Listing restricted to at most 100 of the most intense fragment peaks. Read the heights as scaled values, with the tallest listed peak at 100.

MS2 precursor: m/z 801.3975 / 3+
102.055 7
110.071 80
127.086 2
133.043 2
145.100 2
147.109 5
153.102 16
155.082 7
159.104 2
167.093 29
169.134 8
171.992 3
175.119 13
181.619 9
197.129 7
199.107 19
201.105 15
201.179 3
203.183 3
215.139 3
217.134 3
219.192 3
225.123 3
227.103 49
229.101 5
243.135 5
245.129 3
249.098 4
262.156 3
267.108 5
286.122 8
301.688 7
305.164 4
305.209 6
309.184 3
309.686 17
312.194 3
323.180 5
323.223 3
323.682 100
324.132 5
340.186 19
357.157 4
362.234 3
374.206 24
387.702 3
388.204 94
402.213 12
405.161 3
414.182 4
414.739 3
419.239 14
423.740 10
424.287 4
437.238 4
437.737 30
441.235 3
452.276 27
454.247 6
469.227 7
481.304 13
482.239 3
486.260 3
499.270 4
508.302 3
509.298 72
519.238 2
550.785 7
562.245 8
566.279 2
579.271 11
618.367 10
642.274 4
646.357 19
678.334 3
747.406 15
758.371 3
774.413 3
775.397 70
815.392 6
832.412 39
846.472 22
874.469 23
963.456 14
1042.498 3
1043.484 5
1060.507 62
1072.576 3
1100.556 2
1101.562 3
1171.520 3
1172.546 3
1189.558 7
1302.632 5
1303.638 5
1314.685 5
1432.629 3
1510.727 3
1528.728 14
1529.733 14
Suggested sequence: [iTRAQ8plex]-FH[Carbamidomethyl]EVPELEPMGPVC[Carbamidomethyl]PFR
Confidence: toss-up, 60%
Also possible: [iTRAQ8plex]-FH[Carbamidomethyl]EVPELEPMPGVC[Carbamidomethyl]PFR, long shot, 5%; other, long shot, 35%
Observed mass: 2401.171 Da
Assigned peaks (first sequence):
Imm-E: 102.055
Imm-H: 110.071
int GP-CO: 127.086
Imm-C(cam): 133.043
int GP: 155.082
int VP-CO: 169.134
y1: 175.119
int VP: 197.129
int PE-CO: 199.107
int PM-CO: 201.105
int EL-CO: 215.139
int PF-CO: 217.134
int EL-H2O: 225.123
int PE: 227.103
int PM: 229.101
int EL: 243.135
int PF: 245.129
int PMG: 286.122
y2-NH3: 305.164
cleaved tag: 305.209
b2^2: 323.682
int PEL: 340.186
int PVC[Carbamidomethyl]: 357.157
b3^2: 388.204
y3-NH3: 402.213
int GPVC[Carbamidomethyl]: 414.182
y3: 419.239
a1: 424.287
b4^2: 437.737
b1: 452.276
int PELE: 469.227
y8^2: 482.239
b5^2: 486.260
b6^2: 550.785
y4-NH3: 562.245
int PELEP: 566.279
y4: 579.271
a2: 618.367
int PMGPVC[Carbamidomethyl]: 642.274
b2: 646.357
y5: 678.334
a3: 747.406
y6-NH3: 758.371
b3: 775.397
y7-NH3: 815.392
y7: 832.412
a4: 846.472
b4: 874.469
y8: 963.456
y9-NH3: 1043.484
y9: 1060.507
b6: 1100.556
b6 13C: 1101.562
y10-H2O: 1171.520
y10: 1189.558
y11: 1302.632
y11 13C: 1303.638
y13-H2O: 1510.727
y13: 1528.728
y13 13C: 1529.733

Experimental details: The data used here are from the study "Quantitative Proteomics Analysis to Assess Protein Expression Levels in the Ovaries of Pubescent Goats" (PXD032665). Organism: Capra hircus. The sample: strain: Anhui white goat; material: ovary; itraq mix: prepubertal and pubertal ovaries. Digest: trypsin. The mass spectrometer used for acquisition was Q Exactive HF.